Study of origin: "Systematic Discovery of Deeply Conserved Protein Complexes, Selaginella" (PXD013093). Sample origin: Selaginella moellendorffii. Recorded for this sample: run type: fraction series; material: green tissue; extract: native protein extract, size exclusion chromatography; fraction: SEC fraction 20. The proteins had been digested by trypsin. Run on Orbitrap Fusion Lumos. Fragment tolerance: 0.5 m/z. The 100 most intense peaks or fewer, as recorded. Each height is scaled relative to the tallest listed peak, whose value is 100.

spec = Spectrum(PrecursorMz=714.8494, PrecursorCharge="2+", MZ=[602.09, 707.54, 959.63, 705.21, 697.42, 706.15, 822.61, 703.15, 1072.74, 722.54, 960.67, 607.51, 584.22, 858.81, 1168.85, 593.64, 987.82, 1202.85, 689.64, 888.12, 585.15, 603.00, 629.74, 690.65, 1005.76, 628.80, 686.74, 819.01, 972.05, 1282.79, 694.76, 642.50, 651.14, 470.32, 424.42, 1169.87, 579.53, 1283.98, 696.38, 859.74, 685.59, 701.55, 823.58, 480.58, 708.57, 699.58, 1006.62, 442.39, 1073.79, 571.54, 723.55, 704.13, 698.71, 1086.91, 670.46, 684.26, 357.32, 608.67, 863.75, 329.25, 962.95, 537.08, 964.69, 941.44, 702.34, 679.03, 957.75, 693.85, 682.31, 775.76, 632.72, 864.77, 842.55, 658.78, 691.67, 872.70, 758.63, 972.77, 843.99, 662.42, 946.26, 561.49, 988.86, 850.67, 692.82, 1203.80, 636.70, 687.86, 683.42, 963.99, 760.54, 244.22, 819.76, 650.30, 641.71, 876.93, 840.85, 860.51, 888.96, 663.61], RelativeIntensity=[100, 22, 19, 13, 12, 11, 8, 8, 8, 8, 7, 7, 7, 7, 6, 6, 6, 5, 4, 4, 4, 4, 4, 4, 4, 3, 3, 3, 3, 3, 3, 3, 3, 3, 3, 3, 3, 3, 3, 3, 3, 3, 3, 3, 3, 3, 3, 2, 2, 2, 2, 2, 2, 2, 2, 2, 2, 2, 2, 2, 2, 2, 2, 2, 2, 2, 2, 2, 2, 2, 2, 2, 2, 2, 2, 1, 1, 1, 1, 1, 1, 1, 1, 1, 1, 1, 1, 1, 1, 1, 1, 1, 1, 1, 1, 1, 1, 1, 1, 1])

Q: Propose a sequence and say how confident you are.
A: GADILHDPWYNK [secure]

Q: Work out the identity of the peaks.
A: 424.42 = y3, 442.39 = a5, 470.32 = b5, 480.58 = y7(2+), 579.53 = a6, 607.51 = b6, 608.67 = b6 isotope, 651.14 = y10(2+), 707.54 = y5, 708.57 = y5 isotope, 722.54 = b7, 723.55 = b7 isotope, 822.61 = y6, 823.58 = y6 isotope, 959.63 = y7, 960.67 = y7 isotope, 1005.76 = b9, 1006.62 = b9 isotope, 1072.74 = y8, 1073.79 = y8 isotope

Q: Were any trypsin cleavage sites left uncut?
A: There are none.

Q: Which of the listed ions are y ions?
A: y3, y5, y6, y7, y8 and y10.